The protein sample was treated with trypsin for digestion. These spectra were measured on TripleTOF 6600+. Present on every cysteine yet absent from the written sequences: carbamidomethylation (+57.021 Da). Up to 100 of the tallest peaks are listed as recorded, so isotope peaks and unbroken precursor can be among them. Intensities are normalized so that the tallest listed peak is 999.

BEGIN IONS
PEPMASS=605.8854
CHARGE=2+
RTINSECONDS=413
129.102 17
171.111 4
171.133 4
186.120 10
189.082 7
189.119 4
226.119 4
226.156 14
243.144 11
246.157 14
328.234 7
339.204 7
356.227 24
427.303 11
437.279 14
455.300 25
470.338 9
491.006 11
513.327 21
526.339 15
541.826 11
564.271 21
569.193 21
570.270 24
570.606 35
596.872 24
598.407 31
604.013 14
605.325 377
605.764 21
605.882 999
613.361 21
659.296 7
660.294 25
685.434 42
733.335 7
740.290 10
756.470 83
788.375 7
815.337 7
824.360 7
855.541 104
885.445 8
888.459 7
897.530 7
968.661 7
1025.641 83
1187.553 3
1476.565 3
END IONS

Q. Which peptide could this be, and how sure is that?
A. GKGIVASPVVRK
Estimated confidence: near certain, 98%

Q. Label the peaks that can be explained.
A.
ion	m/z
y5	598.407
y6 +S	685.434
y7 +A	756.470
y8 +V	855.541
y10 +GI	1025.641
y10^2+	513.327
b2 +GK	186.120
b3 +G	243.144
b4 +I	356.227
b5 +V	455.300
b6 +A	526.339
b7 +S	613.361
y1-H2O	129.102
b3-NH3	226.119
b4-NH3	339.204
b5-H2O	437.279
a4	328.234
a5	427.303
prec-H2O^2+	596.872
prec^2+	605.882
GI internal	171.111

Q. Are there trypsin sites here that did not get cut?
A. It contains 2, located after K2 and R11.

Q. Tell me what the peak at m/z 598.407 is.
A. The peak at m/z 598.407 is the ion y5, which here means the last 5 residues (PVVRK), charge 1+.